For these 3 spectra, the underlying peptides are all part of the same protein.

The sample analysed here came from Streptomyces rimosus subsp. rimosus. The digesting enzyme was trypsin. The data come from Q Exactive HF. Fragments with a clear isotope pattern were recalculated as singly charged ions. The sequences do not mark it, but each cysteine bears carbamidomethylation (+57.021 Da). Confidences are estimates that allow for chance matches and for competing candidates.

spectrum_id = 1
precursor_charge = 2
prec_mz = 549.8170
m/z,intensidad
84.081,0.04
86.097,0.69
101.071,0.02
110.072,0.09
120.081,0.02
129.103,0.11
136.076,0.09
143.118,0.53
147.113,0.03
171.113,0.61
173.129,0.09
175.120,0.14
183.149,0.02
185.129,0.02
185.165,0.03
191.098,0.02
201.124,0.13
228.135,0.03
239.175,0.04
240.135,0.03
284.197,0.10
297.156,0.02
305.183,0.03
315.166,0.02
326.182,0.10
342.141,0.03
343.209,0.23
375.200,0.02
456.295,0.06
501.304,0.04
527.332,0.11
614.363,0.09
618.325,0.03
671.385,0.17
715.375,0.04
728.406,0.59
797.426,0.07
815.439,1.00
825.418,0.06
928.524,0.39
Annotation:
175.120,y1 +R
343.209,y3 +PA
456.295,y4 +L
527.332,y5 +A
614.363,y6 +S
671.385,y7 +G
728.406,y8 +G
815.439,y9 +S
928.524,y10 +L
171.113,b2 +AV
284.197,b3 +L
326.182,y3-NH3
797.426,y9-H2O
143.118,a2
173.129,int. LS-CO
185.129,int. AL
201.124,int. LS
315.166,int. LSGG
86.097,imm L/I
Sequences that fit: {"AVLSGGSALPAR": 0.99}

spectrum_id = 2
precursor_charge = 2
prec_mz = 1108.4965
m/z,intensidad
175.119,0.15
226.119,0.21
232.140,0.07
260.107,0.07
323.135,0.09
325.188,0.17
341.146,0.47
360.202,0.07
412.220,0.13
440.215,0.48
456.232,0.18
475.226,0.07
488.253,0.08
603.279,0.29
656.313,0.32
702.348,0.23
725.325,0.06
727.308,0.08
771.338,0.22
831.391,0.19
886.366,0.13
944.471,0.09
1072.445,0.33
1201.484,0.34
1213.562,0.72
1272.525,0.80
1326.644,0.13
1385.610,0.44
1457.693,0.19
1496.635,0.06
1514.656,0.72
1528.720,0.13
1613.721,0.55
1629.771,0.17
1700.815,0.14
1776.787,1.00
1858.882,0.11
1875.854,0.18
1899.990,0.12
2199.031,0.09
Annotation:
175.119,y1 +R
232.140,y2 +G
456.232,y4 +SH
656.313,y6 +AE
771.338,y7 +D
886.366,y8 +D
1072.445,y9 +W
1201.484,y10 +E
1272.525,y11 +A
1385.610,y12 +I
1514.656,y13 +E
1613.721,y14 +V
1776.787,y15 +Y
1875.854,y16 +V
341.146,b3 +DPQ
440.215,b4 +V
603.279,b5 +Y
702.348,b6 +V
831.391,b7 +E
944.471,b8 +I
1496.635,y13-H2O
323.135,b3-H2O
412.220,a4
226.119,int. PQ
325.188,int. PQV
488.253,int. PQVY
Sequences that fit: {"DPQVYVEIAEWDDAESHGR": 0.99}

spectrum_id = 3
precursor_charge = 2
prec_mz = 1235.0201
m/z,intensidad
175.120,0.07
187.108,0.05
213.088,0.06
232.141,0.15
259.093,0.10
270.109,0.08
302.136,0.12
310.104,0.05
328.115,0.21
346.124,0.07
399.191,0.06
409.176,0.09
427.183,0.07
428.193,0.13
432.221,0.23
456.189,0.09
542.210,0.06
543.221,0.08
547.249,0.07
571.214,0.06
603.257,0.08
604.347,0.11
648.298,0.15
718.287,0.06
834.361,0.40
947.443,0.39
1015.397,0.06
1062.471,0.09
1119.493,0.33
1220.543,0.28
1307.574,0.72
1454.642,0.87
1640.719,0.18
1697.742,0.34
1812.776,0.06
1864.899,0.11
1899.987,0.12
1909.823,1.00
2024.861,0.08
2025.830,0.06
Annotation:
175.120,y1 +R
232.141,y2 +G
432.221,y4 +AE
547.249,y5 +D
648.298,y6 +T
834.361,y8 +GE
947.443,y9 +I
1062.471,y10 +D
1119.493,y11 +G
1220.543,y12 +T
1307.574,y13 +S
1454.642,y14 +F
1640.719,y15 +W
1697.742,y16 +G
1812.776,y17 +D
1909.823,y18 +P
2024.861,y19 +D
259.093,b2 +EE
346.124,b3 +S
1015.397,b9
328.115,b3-H2O
427.183,b4-H2O
542.210,b5-H2O
187.108,int. SV
213.088,int. DP
270.109,int. PDG
302.136,int. SVD
399.191,int. SVDP
456.189,int. PDGW
603.257,int. PDGWF
Sequences that fit: {"EESVDPDGWFSTGDIGETDAEGR": 0.99}

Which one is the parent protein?
Long-chain-fatty-acid--CoA ligase (lcfB1, A0ABY3YSN3).

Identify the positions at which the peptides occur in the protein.
AVLSGGSALPAR (306-317), EESVDPDGWFSTGDIGETDAEGR (401-423), DPQVYVEIAEWDDAESHGR (594-612).

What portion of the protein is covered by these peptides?
8%, that is 54 of 644 residues.